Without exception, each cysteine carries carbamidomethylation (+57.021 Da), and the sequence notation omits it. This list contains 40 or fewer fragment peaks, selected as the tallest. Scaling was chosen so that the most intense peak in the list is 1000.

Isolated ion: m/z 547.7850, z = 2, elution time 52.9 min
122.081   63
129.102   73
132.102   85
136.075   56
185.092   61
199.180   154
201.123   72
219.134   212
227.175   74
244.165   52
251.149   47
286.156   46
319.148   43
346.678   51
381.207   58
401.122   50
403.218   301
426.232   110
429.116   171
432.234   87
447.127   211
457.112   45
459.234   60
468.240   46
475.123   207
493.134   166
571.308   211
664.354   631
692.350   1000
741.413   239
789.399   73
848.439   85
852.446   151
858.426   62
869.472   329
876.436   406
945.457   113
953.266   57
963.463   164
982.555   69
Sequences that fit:
* FRQPYPSSL	secure, 99%
Modified residues: none | Chemical formula: C51H75N13O14 | Calculated mass: 1093.5556 Da | Matched intensity: 56% | Bonds covered: 5 of 8 | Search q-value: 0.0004 | Protein's organism: Homo sapiens | Stretches of unproven order: F1-Q3, P4-Y5
Explained peaks: {"y_1": 132.102, "y_2": 219.134, "y_4": 403.218, "b_3": 432.234, "b_5": 692.350, "b_5^2+": 346.678, "b_6": 789.399, "b_7": 876.436, "b_8": 963.463, "y_2-H2O": 201.123, "b_7-H2O": 858.426, "b_8-H2O": 945.457, "a_5": 664.354, "a_7": 848.439, "int(PS)": 185.092, "imm Y": 136.075}

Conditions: The analysed material came from Homo sapiens. Immunopeptidomics of the Jurkat T-cell leukemia line, in which HLA class I peptides were isolated after cell lysis with different detergents at concentrations above or below their critical micelle concentration. The data serve to test a computational pipeline that refines peptide-spectrum assignment using the HLA allele binding specificities of the cell line. Digestion: none; peptides measured without protease treatment. Acquisition was done on Orbitrap Fusion Lumos.